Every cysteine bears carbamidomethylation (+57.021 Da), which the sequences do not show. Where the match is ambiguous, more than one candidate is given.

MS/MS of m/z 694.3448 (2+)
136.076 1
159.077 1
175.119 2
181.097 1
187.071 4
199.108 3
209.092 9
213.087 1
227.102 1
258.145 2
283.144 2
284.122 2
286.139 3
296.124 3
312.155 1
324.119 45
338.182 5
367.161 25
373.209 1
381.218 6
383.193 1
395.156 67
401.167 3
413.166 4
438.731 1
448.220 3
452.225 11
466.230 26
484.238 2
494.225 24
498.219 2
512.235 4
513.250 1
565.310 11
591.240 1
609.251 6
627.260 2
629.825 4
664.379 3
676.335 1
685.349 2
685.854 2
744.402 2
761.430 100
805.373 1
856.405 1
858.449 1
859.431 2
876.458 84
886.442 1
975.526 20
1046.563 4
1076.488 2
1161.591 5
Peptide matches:
1. EPDAVDPVLNYR (99%)
Modifications: none
Calculated monoisotopic mass: 1386.6779 Da
Matched intensity: 86%
Cleavages seen: 11 of 11
Observed mass: 1386.675 Da
Order not shown by the fragments: none
Peak labels: 136.08 is Imm-Y, 159.08 is internal-DA-CO, 175.12 is y1, 187.07 is internal-DA, 199.11 is a2, 209.09 is b2-H2O, 213.09 is internal-PD, 227.10 is b2, 284.12 is internal-PDA, 286.14 is internal-DAV, 312.16 is internal-VDP, 324.12 is b3-H2O, 338.18 is y2, 381.22 is y6²⁺, 383.19 is internal-PDAV, 395.16 is b4-H2O, 401.17 is internal-DAVD, 413.17 is b4, 438.73 is y7²⁺, 452.23 is y3, 484.24 is a5, 494.23 is b5-H2O, 498.22 is internal-PDAVD, 512.24 is b5, 565.31 is y4, 609.25 is b6-H2O, 627.26 is b6, 629.83 is y11²⁺, 664.38 is y5, 744.40 is y6-NH3, 761.43 is y6, 805.37 is b8-H2O, 858.45 is y7-H2O, 859.43 is y7-NH3, 876.46 is y7, 975.53 is y8, 1046.56 is y9, 1161.59 is y10

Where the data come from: The sample: run type: standard. The fragmentation method was HCD. Sample: chemically synthesised peptides.